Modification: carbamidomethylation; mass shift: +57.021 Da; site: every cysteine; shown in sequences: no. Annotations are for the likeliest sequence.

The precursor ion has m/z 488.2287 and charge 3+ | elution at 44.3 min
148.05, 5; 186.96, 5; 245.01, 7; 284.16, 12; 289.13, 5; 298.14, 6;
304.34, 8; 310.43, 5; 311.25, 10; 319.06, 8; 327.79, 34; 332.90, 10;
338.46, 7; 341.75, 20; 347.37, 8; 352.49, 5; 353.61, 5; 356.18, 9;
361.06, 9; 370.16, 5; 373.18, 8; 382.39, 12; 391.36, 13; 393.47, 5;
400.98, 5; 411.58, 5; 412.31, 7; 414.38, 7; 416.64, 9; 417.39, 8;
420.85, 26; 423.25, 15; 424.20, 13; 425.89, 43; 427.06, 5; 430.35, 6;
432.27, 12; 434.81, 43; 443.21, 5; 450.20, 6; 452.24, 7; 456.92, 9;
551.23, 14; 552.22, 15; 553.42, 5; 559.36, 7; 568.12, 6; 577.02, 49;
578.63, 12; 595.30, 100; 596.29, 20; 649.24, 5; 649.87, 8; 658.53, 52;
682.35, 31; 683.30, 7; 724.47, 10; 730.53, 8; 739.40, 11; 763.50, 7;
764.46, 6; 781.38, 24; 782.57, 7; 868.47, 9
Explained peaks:
148.05 → y1
311.25 → y2
724.47 → y5
781.38 → y6
391.36 → y6^2
304.34 → b2
432.27 → b3
682.35 → b5
341.75 → b5^2
739.40 → b6
370.16 → b6^2
577.02 → b9^2
450.20 → y3-NH3
382.39 → y6-H2O^2
332.90 → b5-H2O^2
425.89 → b7-H2O^2 or y7-H2O^2
434.81 → y7^2 or b7^2
595.30 → y4 or b4
658.53 → y10^2 or b10^2
868.47 → b7 or y7
683.30 → b5+i
782.57 → y6+i
Candidate: FRQYSGEQRYE
Match probability: 0.99
Modified residues: none; Chemical formula: C64H91N19O21; Intensity explained: 56%; Bond coverage: 6 of 10; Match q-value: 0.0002; Taxon: Schizosaccharomyces pombe; Observed mass: 1461.664 Da; Order not fixed by the main ion series: F1-R2, Y4-S5, E7-R9

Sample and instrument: Taxonomy: Schizosaccharomyces pombe OY26. Cells lysed in RIPA with protease inhibitors, short in-gel run on 4-12% Bis-Tris gel, reduction/alkylation, in-gel digestion (AspN or GluC, 16 h), C18 StageTip desalting; nanoLC C18 110 min gradient, Orbitrap Elite, top-20 CID in ion trap. Recorded for this sample: strain: oy26; material: whole cell lysate; extract: in-gel digest with GluC. Protein cleavage by Glu-C. The peptide ions were fragmented by CID; the mass spectrometer was LTQ Orbitrap Elite. The fragment scans are low resolution (about ±0.5 m/z).